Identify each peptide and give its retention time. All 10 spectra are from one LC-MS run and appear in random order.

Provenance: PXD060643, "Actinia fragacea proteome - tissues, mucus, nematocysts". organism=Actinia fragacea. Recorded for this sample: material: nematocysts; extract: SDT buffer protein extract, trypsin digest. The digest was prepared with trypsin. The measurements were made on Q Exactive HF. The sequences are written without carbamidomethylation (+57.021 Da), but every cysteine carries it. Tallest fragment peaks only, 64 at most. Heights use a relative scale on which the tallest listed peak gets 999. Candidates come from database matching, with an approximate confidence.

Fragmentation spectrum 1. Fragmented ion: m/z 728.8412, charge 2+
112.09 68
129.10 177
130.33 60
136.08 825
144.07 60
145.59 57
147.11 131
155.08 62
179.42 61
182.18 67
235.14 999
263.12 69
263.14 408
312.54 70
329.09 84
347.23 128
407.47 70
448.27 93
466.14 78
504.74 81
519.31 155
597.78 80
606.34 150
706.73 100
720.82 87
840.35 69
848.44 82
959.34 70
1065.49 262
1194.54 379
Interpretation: YVEGCNQSATSLK - 99%
Fragment annotation:
a2: 235.14
Imm-Y: 136.08
b2: 263.14
y11: 1194.54
y10: 1065.49
y1-H2O: 129.10
y5: 519.31
y6: 606.34
y1: 147.11
y3: 347.23
y4: 448.27
y8: 848.44
y9(2+): 504.74
y11(2+): 597.78
Retention time: 21.0 min

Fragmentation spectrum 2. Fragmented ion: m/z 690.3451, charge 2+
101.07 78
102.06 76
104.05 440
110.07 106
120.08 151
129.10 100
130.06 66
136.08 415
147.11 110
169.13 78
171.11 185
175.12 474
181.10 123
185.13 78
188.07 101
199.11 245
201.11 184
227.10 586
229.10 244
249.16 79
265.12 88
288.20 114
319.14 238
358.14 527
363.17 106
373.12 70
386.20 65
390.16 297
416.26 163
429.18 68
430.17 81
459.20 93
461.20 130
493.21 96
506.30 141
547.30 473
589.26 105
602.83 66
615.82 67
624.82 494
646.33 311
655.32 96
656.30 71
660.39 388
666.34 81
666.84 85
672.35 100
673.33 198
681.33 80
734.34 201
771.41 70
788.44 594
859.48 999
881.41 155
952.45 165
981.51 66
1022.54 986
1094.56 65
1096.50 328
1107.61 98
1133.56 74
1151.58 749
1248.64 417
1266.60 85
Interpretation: MPEYAQLMQIR - 99%
Fragment annotation:
y7: 859.48
y8: 1022.54
y9: 1151.58
y6: 788.44
internal PE: 227.10
b3: 358.14
y10(2+): 624.82
y1: 175.12
y4: 547.30
Imm-M: 104.05
y10: 1248.64
Imm-Y: 136.08
y5: 660.39
internal PEY: 390.16
internal PE-CO: 199.11
b2: 229.10
a2: 201.11
y3: 416.26
internal PEYA: 461.20
y2: 288.20
internal YAQ: 363.17
internal PEYAQ: 589.26
parent-H2O(2+): 681.33
Imm-Q: 101.07
Imm-E: 102.06
y6-NH3: 771.41
y10-H2O(2+): 615.82
Retention time: 62.8 min

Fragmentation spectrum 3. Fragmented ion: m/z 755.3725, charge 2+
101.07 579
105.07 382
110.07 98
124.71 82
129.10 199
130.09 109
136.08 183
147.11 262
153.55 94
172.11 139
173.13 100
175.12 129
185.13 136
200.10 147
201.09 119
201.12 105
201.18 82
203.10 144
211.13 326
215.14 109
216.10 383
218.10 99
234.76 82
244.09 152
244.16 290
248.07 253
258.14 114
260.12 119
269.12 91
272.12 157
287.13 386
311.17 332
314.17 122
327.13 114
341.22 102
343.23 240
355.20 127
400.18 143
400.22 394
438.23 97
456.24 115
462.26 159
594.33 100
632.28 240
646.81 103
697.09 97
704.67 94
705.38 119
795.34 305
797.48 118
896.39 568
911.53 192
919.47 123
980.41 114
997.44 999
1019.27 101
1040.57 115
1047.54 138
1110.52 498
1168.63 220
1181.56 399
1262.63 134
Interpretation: ISQALTTYCNNPK - 99%
Fragment annotation:
y8: 997.44
Imm-Q: 101.07
y7: 896.39
y9: 1110.52
y10: 1181.56
b4: 400.22
internal SQA: 287.13
internal SQ: 216.10
b3-H2O: 311.17
y6: 795.34
y2: 244.16
y1: 147.11
y5: 632.28
y1-H2O: 129.10
Imm-Y: 136.08
internal QA: 200.10
internal TT: 203.10
internal QA-CO: 172.11
internal AL: 185.13
y8-NH3: 980.41
internal LT: 215.14
y1-NH3: 130.09
b2: 201.12
a2: 173.13
internal SQA-H2O: 269.12
Retention time: 28.9 min

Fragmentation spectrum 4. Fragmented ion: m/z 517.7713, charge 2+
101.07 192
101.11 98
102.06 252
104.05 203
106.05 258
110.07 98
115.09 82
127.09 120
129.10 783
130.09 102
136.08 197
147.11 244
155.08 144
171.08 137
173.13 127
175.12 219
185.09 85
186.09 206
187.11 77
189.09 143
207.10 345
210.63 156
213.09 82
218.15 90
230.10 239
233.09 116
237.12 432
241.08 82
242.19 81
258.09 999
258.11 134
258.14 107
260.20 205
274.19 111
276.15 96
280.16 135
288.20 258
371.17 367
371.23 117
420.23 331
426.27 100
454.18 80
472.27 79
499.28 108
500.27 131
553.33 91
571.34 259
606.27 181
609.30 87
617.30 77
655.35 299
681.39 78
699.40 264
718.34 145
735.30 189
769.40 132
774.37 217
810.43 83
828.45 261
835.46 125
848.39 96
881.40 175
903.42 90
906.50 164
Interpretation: KLETVQETS - 99%
Fragment annotation:
y2: 207.10
b6: 699.40
b7: 828.45
b5: 571.34
y1: 106.05
Imm-E: 102.06
Imm-Q: 101.07
y2-H2O: 189.09
b3: 371.23
a1: 101.11
b5-H2O: 553.33
b7-H2O: 810.43
b2: 242.19
b4: 472.27
b6-H2O: 681.39
Retention time: 14.9 min

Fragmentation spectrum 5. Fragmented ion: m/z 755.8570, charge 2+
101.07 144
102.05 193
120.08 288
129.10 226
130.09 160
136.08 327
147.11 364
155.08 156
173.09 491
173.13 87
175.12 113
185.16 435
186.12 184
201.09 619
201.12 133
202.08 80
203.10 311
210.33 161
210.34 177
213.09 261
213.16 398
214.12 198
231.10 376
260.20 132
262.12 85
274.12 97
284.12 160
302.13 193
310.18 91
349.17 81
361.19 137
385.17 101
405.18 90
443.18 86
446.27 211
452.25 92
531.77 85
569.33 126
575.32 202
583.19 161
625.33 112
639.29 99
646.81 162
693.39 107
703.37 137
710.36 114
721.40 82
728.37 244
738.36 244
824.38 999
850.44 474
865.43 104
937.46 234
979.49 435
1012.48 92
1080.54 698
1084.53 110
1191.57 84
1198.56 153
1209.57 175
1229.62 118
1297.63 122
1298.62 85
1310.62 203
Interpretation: AETETEFQEWLK - 99%
Fragment annotation:
y8: 1080.54
b2: 201.09
a2: 173.09
y6: 850.44
y7: 979.49
y1: 147.11
Imm-F: 120.08
y1-H2O: 129.10
y3: 446.27
y10: 1310.62
y4: 575.32
b3: 302.13
Imm-E: 102.05
y9: 1209.57
y10-H2O(2+): 646.81
y1-NH3: 130.09
b3-H2O: 284.12
Imm-Q: 101.07
y5: 703.37
y2: 260.20
internal EFQ: 405.18
y8-H2O(2+): 531.77
y9-H2O: 1191.57
Retention time: 61.7 min

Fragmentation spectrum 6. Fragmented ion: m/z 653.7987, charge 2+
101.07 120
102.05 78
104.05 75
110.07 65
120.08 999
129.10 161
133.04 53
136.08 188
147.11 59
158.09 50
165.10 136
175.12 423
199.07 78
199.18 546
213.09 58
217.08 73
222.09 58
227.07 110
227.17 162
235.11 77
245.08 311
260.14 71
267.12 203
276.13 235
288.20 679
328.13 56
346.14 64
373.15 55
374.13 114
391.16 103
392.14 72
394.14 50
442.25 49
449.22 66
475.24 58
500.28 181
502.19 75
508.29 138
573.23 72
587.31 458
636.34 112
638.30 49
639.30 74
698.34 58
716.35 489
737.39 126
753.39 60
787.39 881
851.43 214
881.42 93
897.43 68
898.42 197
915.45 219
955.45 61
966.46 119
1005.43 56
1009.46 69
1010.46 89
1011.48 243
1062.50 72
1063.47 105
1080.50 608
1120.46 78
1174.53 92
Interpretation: EDFQAESPDLR - 99%
Fragment annotation:
Imm-F: 120.08
y7: 787.39
y2: 288.20
y6: 716.35
y5: 587.31
y1: 175.12
b2: 245.08
internal FQ: 276.13
y8: 915.45
y8-NH3: 898.42
y4: 500.28
Imm-Q: 101.07
b3-H2O: 374.13
b2-H2O: 227.07
internal DFQ: 391.16
a1: 102.05
b4-H2O: 502.19
a2: 217.08
b3: 392.14
b5-H2O: 573.23
y8-H2O: 897.43
y8-H2O(2+): 449.22
internal PD: 213.09
y6-H2O: 698.34
y1-NH3: 158.09
Retention time: 36.5 min

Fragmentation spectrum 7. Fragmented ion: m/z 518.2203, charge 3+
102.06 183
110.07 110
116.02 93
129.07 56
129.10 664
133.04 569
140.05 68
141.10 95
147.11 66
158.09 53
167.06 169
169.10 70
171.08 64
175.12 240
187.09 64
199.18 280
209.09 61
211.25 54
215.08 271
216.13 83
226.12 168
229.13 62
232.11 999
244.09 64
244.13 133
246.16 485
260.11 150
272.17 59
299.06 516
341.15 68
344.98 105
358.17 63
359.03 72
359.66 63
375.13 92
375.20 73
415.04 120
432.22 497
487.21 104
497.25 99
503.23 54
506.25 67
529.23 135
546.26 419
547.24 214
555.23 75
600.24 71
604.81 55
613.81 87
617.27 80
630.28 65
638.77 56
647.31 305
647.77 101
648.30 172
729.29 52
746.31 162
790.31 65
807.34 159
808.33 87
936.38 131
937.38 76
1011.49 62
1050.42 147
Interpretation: CVDKNECTNGEAR - 99%
Fragment annotation:
a2: 232.11
a1: 133.04
y4: 432.22
y2: 246.16
y5: 546.26
y6: 647.31
y1: 175.12
Imm-E: 102.06
b6: 746.31
y7: 807.34
b2: 260.11
y9: 1050.42
y5-NH3: 529.23
internal DK: 244.13
y8: 936.38
internal DKNE: 487.21
b3: 375.13
internal DK-CO: 216.13
b5: 617.27
y3: 375.20
b5-NH3: 600.24
y6-NH3: 630.28
y7-NH3: 790.31
internal NE: 244.09
y3-NH3: 358.17
y2-NH3: 229.13
y11-NH3(2+): 638.77
b4: 503.23
y1-NH3: 158.09
b6-NH3: 729.29
Retention time: 8.4 min

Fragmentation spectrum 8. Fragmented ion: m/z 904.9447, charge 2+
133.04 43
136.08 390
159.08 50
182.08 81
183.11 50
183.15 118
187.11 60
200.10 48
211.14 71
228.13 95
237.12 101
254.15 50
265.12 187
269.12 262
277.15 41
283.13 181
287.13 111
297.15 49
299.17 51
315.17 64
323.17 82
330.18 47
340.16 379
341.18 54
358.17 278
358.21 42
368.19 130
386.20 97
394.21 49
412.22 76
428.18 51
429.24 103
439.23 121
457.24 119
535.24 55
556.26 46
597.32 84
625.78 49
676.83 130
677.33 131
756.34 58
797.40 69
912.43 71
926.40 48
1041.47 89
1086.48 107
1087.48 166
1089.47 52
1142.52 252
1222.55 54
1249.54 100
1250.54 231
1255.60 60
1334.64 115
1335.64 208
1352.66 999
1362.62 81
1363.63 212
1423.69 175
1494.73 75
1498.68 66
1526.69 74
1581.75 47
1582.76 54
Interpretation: GAVSAAPITEDEATSYVK - 90%
Fragment annotation:
y12: 1352.66
Imm-Y: 136.08
y10: 1142.52
y12-NH3: 1335.64
y13: 1423.69
y12(2+) M+1: 677.33
y12(2+): 676.83
b5-H2O: 368.19
b6-H2O: 439.23
b6: 457.24
internal PI-CO: 183.15
y12-H2O: 1334.64
a6: 429.24
b5: 386.20
b3: 228.13
y9: 1041.47
y5: 597.32
y14: 1494.73
y8: 912.43
internal PI: 211.14
y7: 797.40
b4: 315.17
y11: 1255.60
internal VS: 187.11
y15 M+1: 1582.76
internal SA: 159.08
b4-H2O: 297.15
y15: 1581.75
internal PITED: 556.26
a5: 358.21
Retention time: 46.8 min

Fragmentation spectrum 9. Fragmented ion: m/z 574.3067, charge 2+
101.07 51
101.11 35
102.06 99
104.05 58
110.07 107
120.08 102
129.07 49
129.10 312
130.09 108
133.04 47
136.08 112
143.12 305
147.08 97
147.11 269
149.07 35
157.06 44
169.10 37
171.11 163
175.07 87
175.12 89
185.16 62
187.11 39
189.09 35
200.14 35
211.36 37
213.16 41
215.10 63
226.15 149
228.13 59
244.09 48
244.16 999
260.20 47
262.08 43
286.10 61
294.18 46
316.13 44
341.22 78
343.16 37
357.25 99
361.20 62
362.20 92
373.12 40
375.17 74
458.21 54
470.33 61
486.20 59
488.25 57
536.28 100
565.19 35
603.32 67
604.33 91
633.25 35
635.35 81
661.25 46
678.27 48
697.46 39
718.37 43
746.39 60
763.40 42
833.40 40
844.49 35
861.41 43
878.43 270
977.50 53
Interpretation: SSEM(+15.99)NILIPK - 99%
Fragment annotation:
y2: 244.16
y1-H2O: 129.10
y1: 147.11
y2-H2O: 226.15
y1-NH3: 130.09
y3: 357.25
Imm-E: 102.06
a2: 147.08
b2: 175.07
internal NIL: 341.22
internal M(+15.99)NI: 375.17
b3-H2O: 286.10
y4: 470.33
Imm-M: 104.05
internal M(+15.99)NIL: 488.25
b6: 678.27
b6-NH3: 661.25
b2-H2O: 157.06
y6: 697.46
Imm-K: 101.11
y7: 844.49
b5: 565.19
Retention time: 36.8 min

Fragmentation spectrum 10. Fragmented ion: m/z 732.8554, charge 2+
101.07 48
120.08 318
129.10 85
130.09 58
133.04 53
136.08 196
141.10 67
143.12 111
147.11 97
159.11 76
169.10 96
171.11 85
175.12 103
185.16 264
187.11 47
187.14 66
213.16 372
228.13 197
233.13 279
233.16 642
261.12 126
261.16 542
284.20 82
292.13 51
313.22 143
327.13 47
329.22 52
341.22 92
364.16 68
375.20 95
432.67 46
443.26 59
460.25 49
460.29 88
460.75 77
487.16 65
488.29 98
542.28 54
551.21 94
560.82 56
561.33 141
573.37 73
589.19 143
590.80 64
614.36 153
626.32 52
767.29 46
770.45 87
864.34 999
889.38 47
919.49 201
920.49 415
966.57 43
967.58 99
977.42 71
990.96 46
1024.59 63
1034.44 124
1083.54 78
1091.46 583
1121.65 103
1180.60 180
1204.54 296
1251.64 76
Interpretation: LFIGGLPSECDEK - 99%
Fragment annotation:
y7: 864.34
a2: 233.16
y10: 1091.46
b2: 261.16
Imm-F: 120.08
y11: 1204.54
internal IGG: 228.13
internal PSECD: 589.19
y9: 1034.44
internal IG-CO: 143.12
b5: 488.29
y1: 147.11
internal FIGG: 375.20
y4: 551.21
internal IGGL: 341.22
a5: 460.29
y1-H2O: 129.10
internal IG: 171.11
y8: 977.42
y1-NH3: 130.09
Imm-C(cam): 133.04
y7(2+): 432.67
y6: 767.29
Retention time: 53.2 min